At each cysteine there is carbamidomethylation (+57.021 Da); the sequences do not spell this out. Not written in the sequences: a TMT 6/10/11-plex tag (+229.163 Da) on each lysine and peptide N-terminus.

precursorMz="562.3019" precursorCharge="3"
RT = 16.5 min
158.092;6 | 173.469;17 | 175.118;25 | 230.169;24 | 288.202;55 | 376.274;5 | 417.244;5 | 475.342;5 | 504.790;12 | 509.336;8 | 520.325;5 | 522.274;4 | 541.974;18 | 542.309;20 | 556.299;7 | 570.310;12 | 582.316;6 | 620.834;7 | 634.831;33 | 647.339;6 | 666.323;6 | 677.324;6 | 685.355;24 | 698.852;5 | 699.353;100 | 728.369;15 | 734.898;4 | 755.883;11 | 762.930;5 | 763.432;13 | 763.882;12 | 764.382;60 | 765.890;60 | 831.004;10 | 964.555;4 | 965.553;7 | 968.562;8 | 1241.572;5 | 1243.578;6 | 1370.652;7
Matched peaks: 175.12 [y1], 288.20 [y2], 417.24 [y3], 677.32 [y5], 582.32 [y7 2+], 522.27 [b2], 504.79 [b4 2+], 570.31 [b5 2+], 634.83 [b6 2+], 699.35 [b7 2+], 158.09 [y1-NH3], 556.30 [prec-H2O 3+], 230.17 [whole tag]
Peptide candidates:
  YEKEMEEIR	high
Mods: only the fixed ones
Monoisotopic mass: 1683.8908 Da
Bond coverage: 6 of 8
Taxon: Chaetomium thermophilum
Observed mass: 1683.884 Da
Order not shown by the fragments: Y1-E2, K3-E4

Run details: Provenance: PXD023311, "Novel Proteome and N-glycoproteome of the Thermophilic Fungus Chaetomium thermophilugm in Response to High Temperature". The sample originates from Thermochaetoides thermophila. Sample details: strain: CGMCC 3.17990; material: mycelium; medium: CCM medium; time: 3 days growth; temperature: 30, 50 and 55 °C mixed in one TMT set; fraction: 5. Proteins were cut into peptides with trypsin. Acquisition details: instrument Q Exactive Plus, fragmentation HCD.